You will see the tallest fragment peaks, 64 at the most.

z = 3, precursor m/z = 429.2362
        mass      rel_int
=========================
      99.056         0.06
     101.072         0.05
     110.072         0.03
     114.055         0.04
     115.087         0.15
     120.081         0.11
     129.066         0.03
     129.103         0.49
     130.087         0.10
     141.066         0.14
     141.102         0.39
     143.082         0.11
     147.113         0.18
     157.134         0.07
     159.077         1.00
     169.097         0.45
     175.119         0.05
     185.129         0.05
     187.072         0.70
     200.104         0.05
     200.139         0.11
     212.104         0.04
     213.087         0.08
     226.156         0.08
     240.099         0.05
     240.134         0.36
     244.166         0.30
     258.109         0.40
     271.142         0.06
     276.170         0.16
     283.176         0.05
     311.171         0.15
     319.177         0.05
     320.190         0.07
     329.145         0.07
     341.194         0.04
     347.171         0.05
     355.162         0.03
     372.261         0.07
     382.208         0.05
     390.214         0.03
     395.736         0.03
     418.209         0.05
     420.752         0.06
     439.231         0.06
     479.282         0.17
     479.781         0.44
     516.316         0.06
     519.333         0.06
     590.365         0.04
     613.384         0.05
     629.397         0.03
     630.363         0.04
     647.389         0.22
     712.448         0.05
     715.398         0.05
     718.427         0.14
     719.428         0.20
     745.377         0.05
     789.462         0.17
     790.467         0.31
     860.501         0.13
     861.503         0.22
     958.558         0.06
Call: DAAAPAAAGAFKPK
Estimated confidence: firm, 99%
Calculated mass: 1284.6826 Da | Error: +3.2 ppm | Backbone bonds with an ion: 12 of 13 | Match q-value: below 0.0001 | Residues the ladder does not order: D1-A2
Assigned peaks: AG-CO internal = 101.07 | AA-CO internal = 115.09 | imm(F) = 120.08 | AG internal = 129.07 | y_1-H2O = 129.10 | y_1-NH3 = 130.09 | AP-CO internal = 141.10 | AA internal = 143.08 | y_1 = 147.11 | a_2 = 159.08 | AP internal = 169.10 | b_2 = 187.07 | AAG internal = 200.10 | y_2-H2O = 226.16 | b_3-H2O = 240.10 | AAP internal = 240.13 | y_2 = 244.17 | b_3 = 258.11 | AAAG internal = 271.14 | FK internal = 276.17 | AAAP internal = 311.17 | b_4 = 329.15 | AGAF internal = 347.17 | y_3 = 372.26 | PAAAGA internal = 439.23 | y_10^2 = 479.28 | y_4 = 519.33 | y_5 = 590.37 | y_6-NH3 = 630.36 | y_6 = 647.39 | y_7 = 718.43 | y_8 = 789.46 | y_9 = 860.50

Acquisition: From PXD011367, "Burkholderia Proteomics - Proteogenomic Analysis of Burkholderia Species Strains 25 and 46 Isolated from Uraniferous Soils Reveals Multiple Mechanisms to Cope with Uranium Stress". The sample derives from Burkholderia sp. H5.7(2011). Digestion of the proteins employed trypsin. Analysis was carried out on Q Exactive.